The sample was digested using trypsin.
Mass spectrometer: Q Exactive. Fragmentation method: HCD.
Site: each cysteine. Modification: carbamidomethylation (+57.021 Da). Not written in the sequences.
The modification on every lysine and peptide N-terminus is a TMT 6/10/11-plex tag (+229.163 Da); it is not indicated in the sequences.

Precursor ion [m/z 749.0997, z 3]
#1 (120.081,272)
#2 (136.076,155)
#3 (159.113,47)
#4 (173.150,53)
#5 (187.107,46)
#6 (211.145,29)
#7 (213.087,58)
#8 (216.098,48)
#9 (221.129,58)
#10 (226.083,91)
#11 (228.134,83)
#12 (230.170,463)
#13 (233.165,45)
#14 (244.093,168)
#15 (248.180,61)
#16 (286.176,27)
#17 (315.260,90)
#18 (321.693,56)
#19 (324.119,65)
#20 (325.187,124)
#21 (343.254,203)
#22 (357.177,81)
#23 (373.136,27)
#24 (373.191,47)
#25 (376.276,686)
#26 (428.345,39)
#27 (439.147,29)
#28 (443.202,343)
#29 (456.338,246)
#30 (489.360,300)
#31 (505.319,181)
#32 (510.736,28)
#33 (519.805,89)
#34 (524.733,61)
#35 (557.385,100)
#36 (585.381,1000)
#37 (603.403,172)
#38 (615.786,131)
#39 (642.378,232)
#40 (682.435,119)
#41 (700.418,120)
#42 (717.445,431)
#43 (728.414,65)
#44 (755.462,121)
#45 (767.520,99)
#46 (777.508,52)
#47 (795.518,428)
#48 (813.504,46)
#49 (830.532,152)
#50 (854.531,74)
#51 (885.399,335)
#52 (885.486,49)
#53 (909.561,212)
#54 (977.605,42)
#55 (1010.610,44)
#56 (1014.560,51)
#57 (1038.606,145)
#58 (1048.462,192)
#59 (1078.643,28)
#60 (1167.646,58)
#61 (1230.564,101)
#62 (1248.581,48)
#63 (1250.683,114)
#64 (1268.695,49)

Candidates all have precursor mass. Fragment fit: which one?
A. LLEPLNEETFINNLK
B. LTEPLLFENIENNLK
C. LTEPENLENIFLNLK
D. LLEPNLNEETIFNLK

LLEPLNEETFINNLK (A). b and y ions that find a matching peak: 16 for A, 5 for B, 4 for C and 8 for D.

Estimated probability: 0.99
Labelled peaks: 585.381 -> b3; 376.276 -> y1; 230.170 -> tag ion; 717.445 -> y4; 795.518 -> b5; 489.360 -> y2; 120.081 -> imm. F; 456.338 -> b2; 909.561 -> b6; 343.254 -> b1; 603.403 -> y3; 244.093 -> int. NE; 830.532 -> y5; 1038.606 -> b7; 325.187 -> int. PLN; 700.418 -> y4-NH3; 682.435 -> b4; 1250.683 -> b9-H2O; 557.385 -> a3; 767.520 -> a5; 226.083 -> int. NE-H2O; 315.260 -> a1; 228.134 -> int. LN; 357.177 -> int. LNE; 1167.646 -> b8; 777.508 -> b5-H2O; 1268.695 -> b9; 216.098 -> int. NE-CO; 813.504 -> y5-NH3; 1010.610 -> a7; 977.605 -> y6; 428.345 -> a2; 211.145 -> int. PL; 1078.643 -> y7; 373.136 -> int. NEE